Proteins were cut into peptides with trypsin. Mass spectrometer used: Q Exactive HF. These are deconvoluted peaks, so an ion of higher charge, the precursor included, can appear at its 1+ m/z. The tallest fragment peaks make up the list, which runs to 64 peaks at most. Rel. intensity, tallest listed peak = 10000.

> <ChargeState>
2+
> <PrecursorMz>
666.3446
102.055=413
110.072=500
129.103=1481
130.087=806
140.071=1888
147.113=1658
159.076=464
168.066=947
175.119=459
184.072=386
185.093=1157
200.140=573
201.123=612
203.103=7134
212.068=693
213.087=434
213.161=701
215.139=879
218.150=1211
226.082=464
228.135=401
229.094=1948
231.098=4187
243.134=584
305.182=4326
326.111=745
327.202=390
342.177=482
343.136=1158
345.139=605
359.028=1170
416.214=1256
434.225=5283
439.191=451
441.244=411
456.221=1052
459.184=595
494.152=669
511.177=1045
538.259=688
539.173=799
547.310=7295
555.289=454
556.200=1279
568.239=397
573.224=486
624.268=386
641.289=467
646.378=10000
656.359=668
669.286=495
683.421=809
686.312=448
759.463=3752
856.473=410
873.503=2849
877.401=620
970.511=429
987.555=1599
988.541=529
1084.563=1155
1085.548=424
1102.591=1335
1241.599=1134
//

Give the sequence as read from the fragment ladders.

The precursor, m/z 666.3446 with charge state 2+, has neutral mass 1330.675 Da.

y-ion series, C-terminus onward, starting at 19.018 (water plus a proton):
y1 147.113: +128.095 = K
y2 218.150: +71.037 = A
y3 305.182: +87.032 = S
y4 434.225: +129.043 = E
y5 547.310: +113.085 = L/I
y6 646.378: +99.068 = V
y7 759.463: +113.085 = L/I
y8 873.503: +114.040 = N
y9 987.555: +114.052 = N
The whole peptide (MH+) lies 344.13 above the last y ion, matching a stretch that the mass alone does not identify

Here is the b series, read from the N-terminus and starting from a proton (1.007):
b2 231.098: +230.091 = a gap that fits E + T, or M + V (order open)
b3 345.139: +114.041 = N
b4 459.184: +114.045 = N
b5 573.224: +114.040 = N
b6 686.312: +113.088 = L/I

These singly charged ions give only part of the sequence: (230.091 Da)NNNLVLESAK. Each L may be isoleucine.

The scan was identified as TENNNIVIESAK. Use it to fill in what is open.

230.091 Da is TE, whose residues add up to 230.090.
Calculated mass 1330.673 Da; observed 1330.675 Da.

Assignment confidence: confident
Fragment ions: 147.113 is y1 +K; 218.150 is y2 +A; 305.182 is y3 +S; 434.225 is y4 +E; 547.310 is y5 +I; 646.378 is y6 +V; 759.463 is y7 +I; 873.503 is y8 +N; 987.555 is y9 +N; 231.098 is b2 +TE; 345.139 is b3 +N; 459.184 is b4 +N; 573.224 is b5 +N; 686.312 is b6 +I; 129.103 is y1-H2O; 130.087 is y1-NH3; 200.140 is y2-H2O; 201.123 is y2-NH3; 416.214 is y4-H2O; 856.473 is y8-NH3; 1084.563 is y10-NH3; 213.087 is b2-H2O; 556.200 is b5-NH3; 669.286 is b6-NH3; 203.103 is a2; 159.076 is int SA; 213.161 is int IV; 215.139 is int IE-CO; 228.135 is int NI; 229.094 is int NN; 243.134 is int IE; 327.202 is int NIV; 342.177 is int NNI; 343.136 is int NNN; 441.244 is int NNIV; 456.221 is int NNNI; 102.055 is imm(E)